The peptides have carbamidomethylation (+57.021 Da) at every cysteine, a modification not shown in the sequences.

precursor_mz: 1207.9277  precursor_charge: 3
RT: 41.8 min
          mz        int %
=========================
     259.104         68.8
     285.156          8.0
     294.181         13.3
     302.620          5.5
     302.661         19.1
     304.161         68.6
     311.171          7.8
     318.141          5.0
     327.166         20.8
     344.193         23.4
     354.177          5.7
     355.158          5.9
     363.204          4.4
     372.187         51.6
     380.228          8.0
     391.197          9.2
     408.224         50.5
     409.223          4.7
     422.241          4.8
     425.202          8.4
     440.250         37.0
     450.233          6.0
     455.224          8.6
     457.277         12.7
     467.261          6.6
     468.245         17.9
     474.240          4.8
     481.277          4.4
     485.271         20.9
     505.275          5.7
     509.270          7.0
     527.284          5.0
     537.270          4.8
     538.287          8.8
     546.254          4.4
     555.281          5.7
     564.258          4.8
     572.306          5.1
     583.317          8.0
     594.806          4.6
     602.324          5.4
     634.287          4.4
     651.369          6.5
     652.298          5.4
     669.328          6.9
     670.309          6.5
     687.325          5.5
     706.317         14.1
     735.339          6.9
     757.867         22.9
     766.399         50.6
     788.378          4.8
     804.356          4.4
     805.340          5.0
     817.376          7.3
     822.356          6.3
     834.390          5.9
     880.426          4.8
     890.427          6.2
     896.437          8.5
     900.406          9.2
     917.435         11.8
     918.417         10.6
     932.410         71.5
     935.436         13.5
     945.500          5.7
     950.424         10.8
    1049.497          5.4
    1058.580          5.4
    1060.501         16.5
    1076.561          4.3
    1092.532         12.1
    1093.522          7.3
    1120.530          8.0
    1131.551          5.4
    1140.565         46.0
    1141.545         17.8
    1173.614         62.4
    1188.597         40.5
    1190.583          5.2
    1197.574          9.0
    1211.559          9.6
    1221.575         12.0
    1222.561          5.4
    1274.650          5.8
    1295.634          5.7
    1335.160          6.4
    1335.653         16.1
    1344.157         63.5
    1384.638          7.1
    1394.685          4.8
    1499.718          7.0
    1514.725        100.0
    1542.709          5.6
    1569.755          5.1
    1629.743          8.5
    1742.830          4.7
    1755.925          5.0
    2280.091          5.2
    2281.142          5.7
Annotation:
259.10 → b3
285.16 → internal-GNL
294.18 → internal-PPV
304.16 → y2
311.17 → internal-PVN
344.19 → a4
354.18 → b4-H2O
355.16 → b4-NH3
372.19 → b4
408.22 → internal-PPVN
425.20 → internal-PPTE
455.22 → internal-PNDK
457.28 → a5
467.26 → b5-H2O
468.25 → b5-NH3
485.27 → b5
505.28 → internal-PPVNP
538.29 → internal-PPTEI
555.28 → b6-NH3
572.31 → b6
583.32 → internal-PNDKK
594.81 → y9 2+
602.32 → internal-PPVNPP
651.37 → internal-PPTEII
669.33 → b7-H2O
670.31 → b7-NH3
687.33 → b7
706.32 → y5
757.87 → y12 2+
817.38 → b8-NH3
834.39 → b8
917.44 → b9-H2O
918.42 → b9-NH3
932.41 → y7
935.44 → b9
1060.50 → y8
1131.55 → y19-H2O 2+
1140.57 → y19 2+
1188.60 → y9
1197.57 → y20 2+
1295.63 → y22 2+
1335.16 → y23-H2O 2+
1335.65 → y23-NH3 2+
1344.16 → y23 2+
1394.69 → y24 2+
1514.73 → y12
1629.74 → y13
1742.83 → y14
2280.09 → y19
Top candidate: SGNLLSDFTPPVNPPTEIIDPNDKKPETWDER
Confidence in the match: 0.99
Other contenders: n/a
Modified residues: none | Error: -0.6 ppm | Explained intensity: 66% | Bonds covered: 18 of 31 | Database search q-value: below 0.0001 | Protein's organism: Echinococcus multilocularis | Order not fixed by the main ion series: S1-N3, P11-V12, P14-I18, P21-D23, P26-E27, T28-D30, E31-R32

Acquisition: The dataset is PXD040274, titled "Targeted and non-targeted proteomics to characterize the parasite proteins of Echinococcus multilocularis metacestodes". The biological material was derived from Echinococcus multilocularis. The sample: material: metacestode vesicle tissue; method: nanoLC C18, Q Exactive, data-dependent label-free. The peptides result from digestion with trypsin. The method of fragmentation was HCD.